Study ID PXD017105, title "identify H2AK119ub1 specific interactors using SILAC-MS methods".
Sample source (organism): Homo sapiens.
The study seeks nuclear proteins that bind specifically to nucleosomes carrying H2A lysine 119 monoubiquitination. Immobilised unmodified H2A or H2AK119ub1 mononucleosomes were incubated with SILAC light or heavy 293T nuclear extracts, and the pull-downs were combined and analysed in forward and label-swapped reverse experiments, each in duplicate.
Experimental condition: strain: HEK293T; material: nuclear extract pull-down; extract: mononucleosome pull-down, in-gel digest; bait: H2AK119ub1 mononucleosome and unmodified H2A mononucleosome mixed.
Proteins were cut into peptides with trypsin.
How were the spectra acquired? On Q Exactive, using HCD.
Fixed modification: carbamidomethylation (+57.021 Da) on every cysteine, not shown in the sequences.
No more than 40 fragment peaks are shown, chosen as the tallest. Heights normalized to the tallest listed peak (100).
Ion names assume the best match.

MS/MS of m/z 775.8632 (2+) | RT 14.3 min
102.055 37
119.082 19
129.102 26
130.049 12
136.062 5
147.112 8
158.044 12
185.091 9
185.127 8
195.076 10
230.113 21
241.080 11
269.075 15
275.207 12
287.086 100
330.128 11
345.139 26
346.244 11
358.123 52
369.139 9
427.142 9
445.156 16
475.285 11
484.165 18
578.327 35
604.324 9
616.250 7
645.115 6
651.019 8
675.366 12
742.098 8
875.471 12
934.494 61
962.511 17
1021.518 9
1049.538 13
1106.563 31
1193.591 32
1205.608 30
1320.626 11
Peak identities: E immonium at 102.055 | y1-H2O at 129.102 | a1 at 130.049 | y1 at 147.112 | b1 at 158.044 | b2-H2O at 269.075 | y2 at 275.207 | b2 at 287.086 | a3 at 330.128 | int(EASG) at 345.139 | y3 at 346.244 | b3 at 358.123 | b4-H2O at 427.142 | b4 at 445.156 | y4 at 475.285 | b5-H2O at 484.165 | y5 at 604.324 | y6 at 675.366 | y8 at 875.471 | y9 at 962.511 | y10 at 1049.538 | y11 at 1106.563 | y12 at 1193.591
Possible sequences:
1. [+27.9949]-EEASGSSVTAEEAKK 0.90
PTMs: formylation on the N-terminus | Molecular formula: C62H103N17O29 | Theoretical neutral mass: 1549.7108 Da | Intensity explained: 65% | Bonds covered: 13 of 14 | Protein match: X-ray repair cross-complementing protein 5 (XRCC5, P13010) | Location: 689-703 | Organism: Homo sapiens | Precursor neutral mass: 1549.712 Da | Order not shown by the fragments: V8-T9